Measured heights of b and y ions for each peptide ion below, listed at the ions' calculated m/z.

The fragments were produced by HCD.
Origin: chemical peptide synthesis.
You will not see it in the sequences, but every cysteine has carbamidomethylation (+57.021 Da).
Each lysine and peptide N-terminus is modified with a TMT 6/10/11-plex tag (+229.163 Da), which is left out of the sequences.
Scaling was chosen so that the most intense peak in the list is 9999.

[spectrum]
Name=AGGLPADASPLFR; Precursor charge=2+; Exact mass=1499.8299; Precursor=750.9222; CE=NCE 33
175.119 : 4284 "y1";
301.207 : 3571 "b1";
358.229 : 1428 "b2";
415.250 : 4284 "b3";
528.334 : 8568 "b4";
532.324 : 1428 "y4";
690.393 : 9999 "y6";
811.451 : 5000 "b7";
969.520 : 1428 "b9";
973.510 : 2856 "y9";
1200.637 : 714 "y12"

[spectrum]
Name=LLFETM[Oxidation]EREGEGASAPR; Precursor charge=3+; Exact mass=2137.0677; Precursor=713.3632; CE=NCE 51
175.119 : 4499 "y1";
272.172 : 3200 "y2";
343.209 : 1200 "y3";
343.254 : 9999 "b1";
430.241 : 1200 "y4";
456.338 : 7997 "b2";
501.278 : 400 "y5";
515.257 : 500 "y10++";
558.299 : 2800 "y6";
603.407 : 3401 "b3";
687.342 : 500 "y7";
732.449 : 2099 "b4";
744.363 : 2199 "y8";
833.497 : 600 "b5";
873.406 : 1100 "y9"

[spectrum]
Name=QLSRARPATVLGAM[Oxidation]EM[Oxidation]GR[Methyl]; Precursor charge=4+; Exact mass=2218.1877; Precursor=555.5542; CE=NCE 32
189.135 : 1500 "y1";
246.156 : 1400 "y2";
335.138 : 1500 "y5++";
357.727 : 900 "b4++";
358.229 : 600 "b1";
370.563 : 500 "b8+++";
370.657 : 500 "y6++";
393.191 : 1800 "y3";
399.168 : 1100 "y7++";
404.245 : 1500 "b9+++";
437.268 : 3798 "b10+++";
455.710 : 1200 "y8++";
471.296 : 600 "b6++";
474.963 : 9999 "b11+++";
493.970 : 4899 "b12+++";
517.649 : 7099 "b13+++";
566.661 : 3899 "b14+++";
609.675 : 3798 "b15+++";
655.399 : 3300 "b10++";
658.687 : 1600 "b16+++";
677.694 : 1000 "b17+++";
711.941 : 1899 "b11++";
740.307 : 800 "y6";
740.451 : 2099 "b12++";
753.382 : 700 "y14++";
775.970 : 2099 "b13++";
797.328 : 2700 "y7";
910.412 : 700 "y8"

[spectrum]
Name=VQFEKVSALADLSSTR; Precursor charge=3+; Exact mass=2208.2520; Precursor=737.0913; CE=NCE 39
175.119 : 3701 "y1";
276.167 : 500 "y2";
329.239 : 3701 "b1";
363.199 : 400 "y3";
450.231 : 900 "y4";
457.297 : 2400 "b2";
545.837 : 2900 "b5++";
563.315 : 9999 "y5";
595.371 : 1899 "b6++";
604.366 : 800 "b3";
638.887 : 2300 "b7++";
674.405 : 3000 "b8++";
678.342 : 900 "y6";
730.948 : 2199 "b9++";
733.408 : 1400 "b4";
738.933 : 1300 "y12++";
749.379 : 1100 "y7";
766.466 : 1000 "b10++";
803.454 : 500 "y13++";
823.980 : 7201 "b11++";
862.463 : 900 "y8";
876.988 : 900 "y14++";
880.522 : 600 "b12++";
924.038 : 300 "b13++";
933.500 : 1300 "y9";
941.018 : 1500 "y15++";
1018.077 : 800 "b15++";
1020.532 : 1800 "y10";
1119.600 : 900 "y11"

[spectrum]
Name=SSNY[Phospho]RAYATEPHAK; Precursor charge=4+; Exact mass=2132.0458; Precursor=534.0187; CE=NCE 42
292.690 : 5000 "y3++";
317.202 : 400 "b1";
341.216 : 1600 "y4++";
376.276 : 3701 "y1";
404.234 : 300 "b2";
447.313 : 9999 "y2";
459.208 : 800 "b5++";
491.780 : 100 "y7++";
494.726 : 1000 "b6++";
518.277 : 600 "b3";
576.258 : 1700 "b7++";
584.372 : 1700 "y3";
608.830 : 100 "y9++";
611.776 : 1700 "b8++";
662.300 : 800 "b9++";
681.424 : 600 "y4";
726.822 : 1899 "b10++";
761.307 : 200 "b4";
775.348 : 300 "b11++"